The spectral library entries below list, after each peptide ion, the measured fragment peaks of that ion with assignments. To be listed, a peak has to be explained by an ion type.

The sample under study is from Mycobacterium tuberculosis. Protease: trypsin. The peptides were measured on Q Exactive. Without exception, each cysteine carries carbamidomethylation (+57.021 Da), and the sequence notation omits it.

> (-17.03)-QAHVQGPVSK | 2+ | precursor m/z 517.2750
<peaks>
peak 110.071 / 31.2 [imm. H],
peak 129.102 / 58.5 [y1-H2O],
peak 147.113 / 19.3 [y1],
peak 216.134 / 36.3 [y2-H2O],
peak 234.145 / 68.7 [y2],
peak 292.143 / 19.7 [a3],
peak 320.136 / 100.0 [b3],
peak 391.210 / 40.3 [a4],
peak 419.202 / 44.6 [b4],
peak 487.291 / 48.6 [y5],
peak 547.260 / 28.9 [b5],
peak 604.275 / 67.3 [b6]
</peaks>
Chance of being right: 0.99